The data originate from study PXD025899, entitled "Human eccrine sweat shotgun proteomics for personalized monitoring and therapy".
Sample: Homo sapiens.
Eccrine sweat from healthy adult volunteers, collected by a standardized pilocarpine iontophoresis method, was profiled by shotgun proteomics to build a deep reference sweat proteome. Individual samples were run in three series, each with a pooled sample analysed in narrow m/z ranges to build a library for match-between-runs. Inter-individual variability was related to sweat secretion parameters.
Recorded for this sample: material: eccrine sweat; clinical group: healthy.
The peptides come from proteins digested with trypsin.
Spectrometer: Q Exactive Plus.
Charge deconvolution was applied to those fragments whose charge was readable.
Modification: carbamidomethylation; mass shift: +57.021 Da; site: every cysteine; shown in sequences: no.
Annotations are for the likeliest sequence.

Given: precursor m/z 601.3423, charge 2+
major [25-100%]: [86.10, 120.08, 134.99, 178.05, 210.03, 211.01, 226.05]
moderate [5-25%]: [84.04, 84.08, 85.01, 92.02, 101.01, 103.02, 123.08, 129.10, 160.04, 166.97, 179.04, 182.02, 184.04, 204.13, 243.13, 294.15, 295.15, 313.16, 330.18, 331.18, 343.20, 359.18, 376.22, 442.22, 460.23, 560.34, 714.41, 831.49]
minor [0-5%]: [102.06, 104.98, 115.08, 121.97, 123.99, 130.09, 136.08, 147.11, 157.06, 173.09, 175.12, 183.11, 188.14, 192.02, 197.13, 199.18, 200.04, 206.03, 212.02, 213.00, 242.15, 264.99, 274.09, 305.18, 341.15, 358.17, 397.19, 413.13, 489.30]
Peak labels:
ion	m/z
y1 +K	147.11
y2 +G	204.13
y3 +T	305.18
y4 +A	376.22
y5 +I	489.30
y6 +A	560.34
y9 +SAI	831.49
b3 +GAL	242.15
y1-H2O	129.10
y1-NH3	130.09
internal-SAIA	343.20
imm. E-H2O	84.04
imm. K-NH3	84.08
imm. L/I	86.10
imm. E	102.06
Best candidate: GALESAIAIATGK (prob. 0.85)
Formula: C52H92N14O18; Calculated mass: 1200.6714 Da; Explained intensity: 25%; Cleavages seen: 8 of 12; From protein: Pro-cathepsin H (CTSH, P09668); Residues: 148-160; Specificity: one end was not made by the enzyme